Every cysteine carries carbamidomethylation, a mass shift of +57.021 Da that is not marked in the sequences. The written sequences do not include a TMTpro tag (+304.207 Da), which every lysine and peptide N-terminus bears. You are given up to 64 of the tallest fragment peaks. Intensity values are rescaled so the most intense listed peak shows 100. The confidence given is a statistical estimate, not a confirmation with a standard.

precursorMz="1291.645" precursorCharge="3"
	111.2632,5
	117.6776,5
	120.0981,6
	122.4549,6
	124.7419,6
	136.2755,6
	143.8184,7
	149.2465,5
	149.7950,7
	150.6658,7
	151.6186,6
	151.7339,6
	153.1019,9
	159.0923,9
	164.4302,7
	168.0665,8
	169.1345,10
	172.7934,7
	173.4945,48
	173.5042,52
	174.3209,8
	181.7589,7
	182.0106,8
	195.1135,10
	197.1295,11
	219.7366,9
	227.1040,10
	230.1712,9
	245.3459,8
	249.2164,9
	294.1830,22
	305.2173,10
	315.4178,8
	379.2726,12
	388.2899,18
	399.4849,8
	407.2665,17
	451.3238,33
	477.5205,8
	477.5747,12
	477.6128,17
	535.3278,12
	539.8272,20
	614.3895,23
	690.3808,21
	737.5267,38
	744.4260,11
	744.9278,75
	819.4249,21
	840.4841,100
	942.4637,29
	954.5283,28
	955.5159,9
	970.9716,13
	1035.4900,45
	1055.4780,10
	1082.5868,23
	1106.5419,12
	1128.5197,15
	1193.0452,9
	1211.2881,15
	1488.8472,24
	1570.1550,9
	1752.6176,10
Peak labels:
- y1 +K, 451.32
- y2 +Y, 614.39
- y4 +PE, 840.48
- y5 +N, 954.53
- y6 +Q, 1082.59
- y10, 1488.85
- y10++, 744.93
- b1 +K, 737.53
- b4++ +PED, 539.83
- b6++ +WD, 690.38
- b8++ +EE, 819.42
- b10++ +MD, 942.46
- b11++ +G, 970.97
- b12++ +E, 1035.49
- b14++ +WE, 1193.05
- int(PV-CO), 169.13
- int(PP), 195.11
- int(PV), 197.13
- int(PE), 227.10
- int(PPV), 294.18
- int(PPVI), 407.27
- int(PPVIQ), 535.33
- immonium W, 159.09
- intact tag, 305.22
Rank 1: KPEDWDEEMDGEWEPPVIQNPEYK 0.99
Mods: only the fixed ones | Cleavages seen: 13 of 23 | Protein: Calreticulin (Calr, P14211) | Location: 249-272 | Organism: Mus musculus | Observed mass: 3871.913 Da | Order taken from the database: P2-D4, W5-D6, M9-D10, W13-E14, P15-I18, P21-E22

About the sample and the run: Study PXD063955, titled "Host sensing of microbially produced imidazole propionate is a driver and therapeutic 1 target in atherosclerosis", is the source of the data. The material is from Mus musculus. Peptides were generated by digestion with trypsin. Fragment spectra were generated by HCD and measured on Orbitrap Fusion.